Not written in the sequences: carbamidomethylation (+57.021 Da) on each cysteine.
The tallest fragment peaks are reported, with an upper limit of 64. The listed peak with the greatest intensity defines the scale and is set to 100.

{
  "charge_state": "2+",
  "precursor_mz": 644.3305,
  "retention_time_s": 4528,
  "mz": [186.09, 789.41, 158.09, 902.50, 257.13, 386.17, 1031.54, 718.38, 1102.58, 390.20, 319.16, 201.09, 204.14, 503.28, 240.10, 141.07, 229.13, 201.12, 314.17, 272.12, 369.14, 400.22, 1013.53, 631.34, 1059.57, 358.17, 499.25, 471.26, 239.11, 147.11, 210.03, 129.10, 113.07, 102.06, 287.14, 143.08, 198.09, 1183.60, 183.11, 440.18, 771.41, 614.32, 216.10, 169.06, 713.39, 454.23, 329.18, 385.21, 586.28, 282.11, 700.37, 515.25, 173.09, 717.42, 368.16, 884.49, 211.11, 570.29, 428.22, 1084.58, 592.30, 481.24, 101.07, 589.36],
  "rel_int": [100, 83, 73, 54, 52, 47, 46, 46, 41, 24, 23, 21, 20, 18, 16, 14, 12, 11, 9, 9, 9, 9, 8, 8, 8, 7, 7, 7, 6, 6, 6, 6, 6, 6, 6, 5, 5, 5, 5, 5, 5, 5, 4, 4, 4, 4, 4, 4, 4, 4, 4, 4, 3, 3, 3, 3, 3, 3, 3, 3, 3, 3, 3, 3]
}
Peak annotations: [(101.07, "immonium Q"), (102.06, "immonium E"), (129.10, "y1-H2O"), (143.08, "internal AA"), (147.11, "y1"), (158.09, "a2"), (169.06, "b2-NH3"), (173.09, "internal AE-CO"), (186.09, "b2"), (198.09, "internal SQ-H2O"), (201.09, "internal AE"), (204.14, "y2"), (216.10, "internal SQ"), (229.13, "a3"), (239.11, "b3-H2O"), (240.10, "b3-NH3"), (257.13, "b3"), (272.12, "internal AAE"), (287.14, "internal ASQ"), (314.17, "internal AEI"), (319.16, "y3"), (329.18, "internal SQL"), (358.17, "a4"), (368.16, "b4-H2O"), (369.14, "b4-NH3"), (385.21, "internal AAEI"), (386.17, "b4"), (390.20, "y4"), (400.22, "internal IASQ"), (428.22, "internal QLAD"), (471.26, "a5"), (481.24, "b5-H2O"), (499.25, "b5"), (503.28, "y5"), (570.29, "b6"), (614.32, "y6-NH3"), (631.34, "y6"), (700.37, "y7-H2O"), (718.38, "y7"), (771.41, "y8-H2O"), (789.41, "y8"), (884.49, "y9-H2O"), (902.50, "y9"), (1013.53, "y10-H2O"), (1031.54, "y10"), (1084.58, "y11-H2O"), (1102.58, "y11")]
Candidate peptides: {"NAAEIASQLADGK": "99%"}
Elemental formula: C53H90N16O21; Share of listed intensity explained: 90%; Cleavages seen: 11 of 12; Residues the ladder does not order: N1-A2

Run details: Digest: trypsin. The experiment used Q Exactive as its mass spectrometer.